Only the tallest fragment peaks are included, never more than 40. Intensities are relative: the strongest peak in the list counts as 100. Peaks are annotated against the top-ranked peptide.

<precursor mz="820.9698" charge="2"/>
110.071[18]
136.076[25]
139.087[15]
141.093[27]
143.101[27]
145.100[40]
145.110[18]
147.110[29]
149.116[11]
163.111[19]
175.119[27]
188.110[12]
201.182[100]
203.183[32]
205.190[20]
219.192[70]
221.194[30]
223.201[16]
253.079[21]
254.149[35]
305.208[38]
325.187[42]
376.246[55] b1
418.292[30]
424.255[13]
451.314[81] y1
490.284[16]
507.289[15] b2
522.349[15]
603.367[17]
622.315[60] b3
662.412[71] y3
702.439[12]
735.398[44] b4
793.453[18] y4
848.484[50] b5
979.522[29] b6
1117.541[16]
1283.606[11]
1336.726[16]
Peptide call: (+304.21)-AMDLLMPNK(+304.21) (confidence 0.99)
Elemental formula: C58[13C]14H125N17[15N]2O19S2
Calculated mass: 1639.9251 Da
Matched intensity: 34%
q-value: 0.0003
Protein's organism: Penaeus vannamei
Observed mass: 1639.925 Da

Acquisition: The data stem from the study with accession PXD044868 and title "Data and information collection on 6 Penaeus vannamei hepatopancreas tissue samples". The sample is from Penaeus vannamei. Sample conditions: material: hepatopancreas; treatment: white spot syndrome virus infection; time: 12 h post infection. Proteolysis: trypsin. These spectra were measured on Q Exactive HF.